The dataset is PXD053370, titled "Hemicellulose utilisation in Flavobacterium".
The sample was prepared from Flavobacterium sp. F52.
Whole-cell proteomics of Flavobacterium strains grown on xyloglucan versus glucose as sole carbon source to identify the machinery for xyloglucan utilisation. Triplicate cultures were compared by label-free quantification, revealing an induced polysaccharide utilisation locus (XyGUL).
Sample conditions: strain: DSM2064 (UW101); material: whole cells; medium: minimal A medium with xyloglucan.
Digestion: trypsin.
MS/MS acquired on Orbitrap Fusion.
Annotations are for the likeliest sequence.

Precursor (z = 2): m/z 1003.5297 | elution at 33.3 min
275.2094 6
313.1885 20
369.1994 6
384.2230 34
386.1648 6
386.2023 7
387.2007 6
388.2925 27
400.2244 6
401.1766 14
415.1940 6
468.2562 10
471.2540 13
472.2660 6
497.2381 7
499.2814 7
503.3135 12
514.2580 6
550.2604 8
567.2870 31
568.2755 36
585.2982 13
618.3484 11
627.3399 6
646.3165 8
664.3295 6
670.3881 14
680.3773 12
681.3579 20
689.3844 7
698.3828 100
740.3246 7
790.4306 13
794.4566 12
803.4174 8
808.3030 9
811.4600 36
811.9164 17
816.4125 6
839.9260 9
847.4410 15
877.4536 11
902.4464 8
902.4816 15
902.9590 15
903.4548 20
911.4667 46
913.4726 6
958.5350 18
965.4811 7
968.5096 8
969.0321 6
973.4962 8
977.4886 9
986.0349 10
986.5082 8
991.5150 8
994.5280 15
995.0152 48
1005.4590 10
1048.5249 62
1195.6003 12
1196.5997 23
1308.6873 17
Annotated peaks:
  275.2094 y2 +KK
  388.2925 y3 +L
  503.3135 y4 +D
  618.3484 y5 +D
  689.3844 y6 +A
  790.4306 y7 +T
  877.4536 y8 +S
  991.5150 y9 +N
  1048.5249 y10 +G
  1195.6003 y11 +F
  1308.6873 y12 +L
  811.9164 y15^2 +SNI
  847.4410 y16^2 +A
  911.4667 y17^2 +Q
  313.1885 b3 +AIQ
  384.2230 b4 +A
  471.2540 b5 +S
  585.2982 b6 +N
  698.3828 b7 +I
  811.4600 b8 +L
  958.5350 b9 +F
  973.4962 y9-18
  803.4174 y15-17^2
  902.4816 y17-18^2
  902.9590 y17-17^2
  567.2870 b6-18
  568.2755 b6-17
  680.3773 b7-18
  681.3579 b7-17
  670.3881 a7
  994.5280 precursor-18^2
  995.0152 precursor-17^2
  386.2023 int ASNI
  401.1766 int QASN
  903.4548 y17-17^2 isotope
Proposed sequence: AIQASNILFGNSTADDLKK
Probability: 99%
Other contenders: nothing close
Modified residues: none | Intensity explained: 77% | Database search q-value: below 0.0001 | Measured neutral mass: 2005.045 Da